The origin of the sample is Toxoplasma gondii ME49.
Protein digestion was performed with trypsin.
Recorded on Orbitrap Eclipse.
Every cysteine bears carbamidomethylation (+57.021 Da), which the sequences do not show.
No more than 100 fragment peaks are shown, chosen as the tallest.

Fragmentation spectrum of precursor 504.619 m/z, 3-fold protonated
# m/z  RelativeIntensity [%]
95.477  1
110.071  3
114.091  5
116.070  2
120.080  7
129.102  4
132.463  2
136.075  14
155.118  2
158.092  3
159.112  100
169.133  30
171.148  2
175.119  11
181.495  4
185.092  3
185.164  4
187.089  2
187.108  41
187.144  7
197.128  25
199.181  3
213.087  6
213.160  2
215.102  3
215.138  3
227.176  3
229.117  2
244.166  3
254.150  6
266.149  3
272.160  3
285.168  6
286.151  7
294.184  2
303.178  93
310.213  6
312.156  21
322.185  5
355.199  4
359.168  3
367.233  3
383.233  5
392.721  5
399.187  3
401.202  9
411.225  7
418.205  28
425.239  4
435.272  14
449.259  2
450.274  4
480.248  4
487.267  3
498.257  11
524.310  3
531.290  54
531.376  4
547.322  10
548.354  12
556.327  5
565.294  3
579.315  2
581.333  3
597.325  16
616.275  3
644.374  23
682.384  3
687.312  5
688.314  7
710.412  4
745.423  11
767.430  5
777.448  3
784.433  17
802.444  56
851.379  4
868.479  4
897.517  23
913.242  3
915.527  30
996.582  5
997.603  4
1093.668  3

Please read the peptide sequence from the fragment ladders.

Taking the precursor at m/z 504.619 with its charge of 3+, we get a neutral mass of 1510.835 Da.

With water plus a proton (19.018) as the starting point, the y ladder from the C-terminus reads:
y1 175.119: +156.101 = R
y2 303.178: +128.059 = Q
y3 418.205: +115.027 = D
y4 531.290: +113.085 = L/I
y5 644.374: +113.084 = L/I
y6 745.423: +101.049 = T
y7 802.444: +57.021 = G
y8 915.527: +113.083 = L/I
Between the last y ion and the whole peptide (MH+): 596.32 = residues left unassigned

The b-ion series, read from the N-terminus, with a start of 1.007 (one proton):
b2 187.108: +186.101 = a mass that would fit S + V
b4 401.202: +214.094 = a mass that would fit D + V
b5 498.257: +97.055 = P
b6 597.325: +99.068 = V
b7 710.412: +113.087 = L/I
b8 767.430: +57.018 = G
b9 868.479: +101.049 = T

These singly charged ions give only part of the sequence: [186.101][214.094]PVLGTLLDQR. Any L could be I.

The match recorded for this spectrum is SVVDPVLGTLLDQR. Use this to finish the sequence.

SV accounts for the 186.101 gap (calc. 186.100).
VD accounts for the 214.094 gap (calc. 214.095).
Calculated mass 1510.836 Da; observed 1510.835 Da.

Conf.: secure
Fragment ions: 159.112 a2, 303.178 y2, 802.444 y7, 531.290 y4, 187.108 b2, 169.133 int PV-CO, 915.527 y8, 418.205 y3, 197.128 int PV, 644.374 y5, 897.517 y8-H2O, 312.156 int VDP, 784.433 y7-H2O, 597.325 b6, 498.257 b5, 175.119 y1, 745.423 y6, 547.322 y10-H2O²⁺, 401.202 b4, 411.225 int VVDP, 187.144 int TL-CO, 286.151 y2-NH3, 254.150 int LGT-H2O, 310.213 int PVL, 213.087 int DP, 285.168 y2-H2O, 767.430 b8, 392.721 y7-H2O²⁺, 556.327 y10²⁺, 996.582 y9-H2O, 425.239 int DPVL, 185.164 int VL-CO, 868.479 b9, 710.412 b7, 480.248 b5-H2O, 199.181 int LL-CO, 266.149 y4²⁺, 185.092 int DP-CO, 215.102 int VD, 272.160 int LGT, 215.138 int TL, 367.233 int PVLG, 158.092 y1-NH3, 227.176 int LL, 449.259 y8-H2O²⁺, 229.117 int LD, 579.315 b6-H2O, 213.160 int VL